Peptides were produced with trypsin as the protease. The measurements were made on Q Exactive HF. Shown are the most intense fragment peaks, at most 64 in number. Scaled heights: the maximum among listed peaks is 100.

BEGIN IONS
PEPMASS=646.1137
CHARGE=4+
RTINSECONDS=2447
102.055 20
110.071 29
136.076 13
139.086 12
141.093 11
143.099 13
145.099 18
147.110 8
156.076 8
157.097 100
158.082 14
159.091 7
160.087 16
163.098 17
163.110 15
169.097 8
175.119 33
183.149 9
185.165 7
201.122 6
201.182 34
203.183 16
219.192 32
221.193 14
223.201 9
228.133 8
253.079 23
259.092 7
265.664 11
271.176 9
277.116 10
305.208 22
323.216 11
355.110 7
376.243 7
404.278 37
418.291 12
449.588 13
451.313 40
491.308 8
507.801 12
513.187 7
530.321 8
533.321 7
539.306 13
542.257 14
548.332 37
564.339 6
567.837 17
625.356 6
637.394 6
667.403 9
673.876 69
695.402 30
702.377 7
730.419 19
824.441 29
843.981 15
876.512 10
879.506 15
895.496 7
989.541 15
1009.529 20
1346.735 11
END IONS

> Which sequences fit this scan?
- (itraq8)-VSGFEAGGILPDK(itraq8)YHNIR (99%)

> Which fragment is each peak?
175.119: y1 +R, 539.306: y4 +HNI, 702.377: y5 +Y, 567.837: y6++ +K(itraq8), 625.356: y7++ +D, 1346.735: y8 +P, 673.876: y8++, 449.588: y8+++, 730.419: y9++ +L, 843.981: y12++ +GGI, 879.506: y13++ +A, 404.278: b1 +(itraq8)-V, 491.308: b2 +S, 548.332: b3 +G, 695.402: b4 +F, 824.441: b5 +E, 895.496: b6 +A, 1009.529: b8 +GG, 271.176: y2-NH3, 530.321: b3-H2O, 667.403: a4, 228.133: internal-NI, 277.116: internal-FE, 102.055: imm. E, 110.071: imm. H, 136.076: imm. Y

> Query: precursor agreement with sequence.
m/z calculated: 646.1141. Resulting error: -0.7 ppm.

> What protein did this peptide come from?
Glutathione S-transferase (C7M84_014564, A0A3R7Q373), residues 228 to 245.